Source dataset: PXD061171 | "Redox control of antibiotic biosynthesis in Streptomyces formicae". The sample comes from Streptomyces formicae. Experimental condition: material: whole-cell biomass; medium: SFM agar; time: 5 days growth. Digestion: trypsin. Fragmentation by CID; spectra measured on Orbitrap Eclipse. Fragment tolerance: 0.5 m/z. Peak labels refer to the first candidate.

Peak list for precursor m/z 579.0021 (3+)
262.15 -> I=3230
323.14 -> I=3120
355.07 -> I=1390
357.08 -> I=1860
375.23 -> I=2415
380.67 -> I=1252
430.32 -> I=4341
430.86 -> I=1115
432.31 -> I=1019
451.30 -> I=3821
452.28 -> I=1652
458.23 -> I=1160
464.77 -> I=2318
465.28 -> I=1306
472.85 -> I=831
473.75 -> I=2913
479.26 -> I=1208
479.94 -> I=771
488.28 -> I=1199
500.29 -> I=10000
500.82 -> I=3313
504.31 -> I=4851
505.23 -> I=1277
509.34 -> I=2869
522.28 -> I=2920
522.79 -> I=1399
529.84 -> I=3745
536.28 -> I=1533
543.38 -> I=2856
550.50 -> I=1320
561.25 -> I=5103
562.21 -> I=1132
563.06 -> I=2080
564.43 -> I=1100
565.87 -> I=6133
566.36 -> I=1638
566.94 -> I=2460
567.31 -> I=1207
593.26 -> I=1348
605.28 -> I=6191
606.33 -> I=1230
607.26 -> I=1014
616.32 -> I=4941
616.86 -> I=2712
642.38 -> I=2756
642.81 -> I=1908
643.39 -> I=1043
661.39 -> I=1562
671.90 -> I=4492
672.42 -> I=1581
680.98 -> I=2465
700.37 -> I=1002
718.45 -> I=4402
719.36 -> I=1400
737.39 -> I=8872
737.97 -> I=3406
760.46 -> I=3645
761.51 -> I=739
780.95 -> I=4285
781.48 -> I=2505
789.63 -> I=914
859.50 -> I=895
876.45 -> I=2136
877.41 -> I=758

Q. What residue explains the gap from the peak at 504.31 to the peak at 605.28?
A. They sit 100.97 apart, and that matches threonine (T) (residue mass 101.05).

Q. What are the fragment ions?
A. 262.15 (y2), 375.23 (y3), 473.75 (b7++), 488.28 (y9++), 500.29 (b8-H2O++), 504.31 (y4), 505.23 (y4 iso1), 509.34 (b8++), 565.87 (b9++), 605.28 (y5), 606.33 (y5 iso1), 616.32 (b10++), 661.39 (b4), 671.90 (b11-H2O++), 680.98 (b11++), 700.37 (y6-H2O), 718.45 (y6), 719.36 (y6 iso1), 737.39 (b12++), 760.46 (b5), 761.51 (b5 iso1), 780.95 (b13++), 859.50 (b6), 876.45 (y8), 877.41 (y8 iso1)

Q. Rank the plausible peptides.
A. [TMTpro]-LDAGVVSALTELSR 99%

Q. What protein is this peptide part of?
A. Integral membrane protein (J4032_35555, A0ABY3WZ85), residues 304 to 317; it is shared, with other genes numbering 1.

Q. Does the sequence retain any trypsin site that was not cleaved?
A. Count: 0.

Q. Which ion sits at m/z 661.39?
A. m/z 661.39, ion b4, the first 4 residues (LDAG), charge 1+.

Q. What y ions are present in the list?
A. y2, y3, y4, y5, y6, y8 and y9.